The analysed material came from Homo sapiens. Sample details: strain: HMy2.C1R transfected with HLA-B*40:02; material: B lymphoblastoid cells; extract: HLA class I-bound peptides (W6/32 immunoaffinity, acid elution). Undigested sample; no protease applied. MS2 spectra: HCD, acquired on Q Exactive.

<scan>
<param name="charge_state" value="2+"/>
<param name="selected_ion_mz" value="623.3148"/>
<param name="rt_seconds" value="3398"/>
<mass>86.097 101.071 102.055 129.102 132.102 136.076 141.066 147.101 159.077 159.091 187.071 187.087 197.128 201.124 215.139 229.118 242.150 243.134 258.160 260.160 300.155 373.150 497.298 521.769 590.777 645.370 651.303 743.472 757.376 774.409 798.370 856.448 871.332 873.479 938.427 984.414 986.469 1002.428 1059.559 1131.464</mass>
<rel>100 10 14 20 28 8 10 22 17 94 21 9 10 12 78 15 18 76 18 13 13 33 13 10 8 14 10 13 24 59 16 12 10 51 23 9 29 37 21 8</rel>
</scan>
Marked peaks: 86.097 immonium L/I, 101.071 immonium Q, 102.055 immonium E, 132.102 y1, 159.077 a2, 159.091 immonium W, 187.071 b2, 201.124 int VE-28, 229.118 int VE, 242.150 y2-18, 243.134 y2-17, 260.160 y2, 373.150 b3, 521.769 y8-17(2+), 645.370 y5, 774.409 y6, 856.448 y7-17, 873.479 y7, 986.469 b8, 1059.559 y8
Best match: GEWVERTQQL (near certain, 99%)
Modifications: none | Precursor mass error: +0.1 ppm | Explained intensity: 64% | Backbone bonds with an ion: 6 of 9 | Protein: Midasin (MDN1, Q9NU22)